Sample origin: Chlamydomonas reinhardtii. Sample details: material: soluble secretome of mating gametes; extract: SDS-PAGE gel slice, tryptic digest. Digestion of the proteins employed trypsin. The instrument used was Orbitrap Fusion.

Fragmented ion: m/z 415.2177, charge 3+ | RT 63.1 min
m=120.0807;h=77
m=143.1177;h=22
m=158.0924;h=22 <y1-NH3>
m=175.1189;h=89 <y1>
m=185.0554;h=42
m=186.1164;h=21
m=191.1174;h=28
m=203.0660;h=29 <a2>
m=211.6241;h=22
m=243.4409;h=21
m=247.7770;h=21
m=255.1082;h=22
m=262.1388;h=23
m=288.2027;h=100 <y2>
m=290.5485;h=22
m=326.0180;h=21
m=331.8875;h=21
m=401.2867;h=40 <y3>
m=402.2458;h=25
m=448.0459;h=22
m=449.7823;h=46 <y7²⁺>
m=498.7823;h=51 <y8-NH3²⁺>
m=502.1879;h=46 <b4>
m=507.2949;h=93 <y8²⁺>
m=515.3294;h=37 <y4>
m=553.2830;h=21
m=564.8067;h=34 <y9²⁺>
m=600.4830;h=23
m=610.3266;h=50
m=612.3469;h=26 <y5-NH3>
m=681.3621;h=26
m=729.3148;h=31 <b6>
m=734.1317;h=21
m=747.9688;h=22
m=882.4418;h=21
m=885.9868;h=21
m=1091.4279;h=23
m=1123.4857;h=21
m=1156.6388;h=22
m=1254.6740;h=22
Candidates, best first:
- DDDRINNLLR - 99%
Modified residues: none; Chemical formula: C50H86N18O19; Explained intensity: 48%; Protein's organism: Chlamydomonas reinhardtii; Measured neutral mass: 1242.631 Da